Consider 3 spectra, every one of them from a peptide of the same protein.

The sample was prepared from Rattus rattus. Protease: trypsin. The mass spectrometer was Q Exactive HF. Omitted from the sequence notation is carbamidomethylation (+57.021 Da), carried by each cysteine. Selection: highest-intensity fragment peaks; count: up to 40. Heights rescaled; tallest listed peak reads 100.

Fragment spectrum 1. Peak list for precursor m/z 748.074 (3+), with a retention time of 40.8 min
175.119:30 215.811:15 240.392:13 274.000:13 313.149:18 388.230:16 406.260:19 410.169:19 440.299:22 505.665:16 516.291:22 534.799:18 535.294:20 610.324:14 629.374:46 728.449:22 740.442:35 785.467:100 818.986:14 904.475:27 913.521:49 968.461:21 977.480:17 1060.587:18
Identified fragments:
mz,ion
175.119,y1
388.230,y3
516.291,y4
629.374,y5
728.449,y6
785.467,y7
913.521,y8
1060.587,y9
440.299,b4
740.442,b7
534.799,b10++
Call: LRVAKGDVNDNFQGVLQNVR (prob. 0.99)

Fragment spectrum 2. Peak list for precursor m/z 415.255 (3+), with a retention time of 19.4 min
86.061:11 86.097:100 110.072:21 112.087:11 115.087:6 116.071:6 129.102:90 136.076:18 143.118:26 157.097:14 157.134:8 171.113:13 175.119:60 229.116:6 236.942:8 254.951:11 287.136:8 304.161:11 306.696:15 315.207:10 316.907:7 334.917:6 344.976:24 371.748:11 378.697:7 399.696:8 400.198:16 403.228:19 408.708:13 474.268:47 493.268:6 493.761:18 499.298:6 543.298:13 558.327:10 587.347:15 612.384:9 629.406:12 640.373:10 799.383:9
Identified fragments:
mz,ion
175.119,y1
304.161,y2
403.228,y3
474.268,y4
587.347,y5
558.327,y10++
287.136,y2-NH3
499.298,y9-NH3++
640.373,b6-NH3
86.097,imm L/I
112.087,imm R-NH3
Call: KTRGTLLAVER (prob. 0.99)

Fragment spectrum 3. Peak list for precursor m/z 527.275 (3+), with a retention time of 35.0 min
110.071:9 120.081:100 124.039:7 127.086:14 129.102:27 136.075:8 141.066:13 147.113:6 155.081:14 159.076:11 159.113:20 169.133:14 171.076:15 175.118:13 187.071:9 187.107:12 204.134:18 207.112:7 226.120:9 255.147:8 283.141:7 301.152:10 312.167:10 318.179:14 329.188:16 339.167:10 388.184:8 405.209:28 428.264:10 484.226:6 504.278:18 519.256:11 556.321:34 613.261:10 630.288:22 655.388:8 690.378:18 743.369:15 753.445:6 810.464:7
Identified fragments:
mz,ion
147.113,y1
204.134,y2
318.179,y3
405.209,y4
504.278,y5
690.378,y7
630.288,b6
743.369,b7
129.102,y1-H2O
187.107,y2-NH3
301.152,y3-NH3
388.184,y4-NH3
226.120,b2-H2O
171.076,b3-NH3++
613.261,b6-NH3
120.081,imm F
Call: KDNSGQIFSVVSNGK (prob. 0.99)

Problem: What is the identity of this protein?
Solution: Thrombospondin-1 (Thbs1, A0A0G2JV24, Rattus norvegicus).

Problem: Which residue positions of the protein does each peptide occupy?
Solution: KTRGTLLAVER (99-109), KDNSGQIFSVVSNGK (110-124), LRVAKGDVNDNFQGVLQNVR (197-216).

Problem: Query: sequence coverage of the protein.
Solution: The covered part amounts to 46 of 1171 residues (4%).